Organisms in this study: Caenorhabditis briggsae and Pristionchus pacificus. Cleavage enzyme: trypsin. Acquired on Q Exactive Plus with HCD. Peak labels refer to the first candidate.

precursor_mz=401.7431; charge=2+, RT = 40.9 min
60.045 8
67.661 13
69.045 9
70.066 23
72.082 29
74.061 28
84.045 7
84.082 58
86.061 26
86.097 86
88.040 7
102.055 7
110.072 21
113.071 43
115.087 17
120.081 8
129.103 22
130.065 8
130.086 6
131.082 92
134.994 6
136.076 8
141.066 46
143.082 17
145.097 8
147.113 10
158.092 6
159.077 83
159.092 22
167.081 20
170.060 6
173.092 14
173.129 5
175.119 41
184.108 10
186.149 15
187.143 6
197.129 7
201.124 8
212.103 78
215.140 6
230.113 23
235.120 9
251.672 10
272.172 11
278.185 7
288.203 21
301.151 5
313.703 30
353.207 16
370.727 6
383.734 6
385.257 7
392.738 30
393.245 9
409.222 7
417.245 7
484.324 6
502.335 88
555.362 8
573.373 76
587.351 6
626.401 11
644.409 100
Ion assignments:
175.119	y1 +R
288.203	y2 +L
502.335	y4 +TL
251.672	y4++
573.373	y5 +A
644.409	y6 +A
159.077	b2 +GT
230.113	b3 +A
301.151	b4 +A
158.092	y1-NH3
484.324	y4-H2O
555.362	y5-H2O
278.185	y5-H2O++
626.401	y6-H2O
313.703	y6-H2O++
141.066	b2-H2O
212.103	b3-H2O
131.082	a2
392.738	precursor-H2O++
115.087	int. AA-CO
143.082	int. AA
145.097	int. TA-CO
173.092	int. TA
187.143	int. TL-CO
197.129	int. TL-H2O
215.140	int. TL
74.061	immonium T
86.097	immonium L/I
Best hit: GTAATLLR
ID confidence: 0.95
Modified residues: none | Elemental formula: C34H63N11O11 | Precursor error: +1.0 ppm | Share of listed intensity explained: 66% | Bonds covered: 5 of 7 | Observed mass: 801.472 Da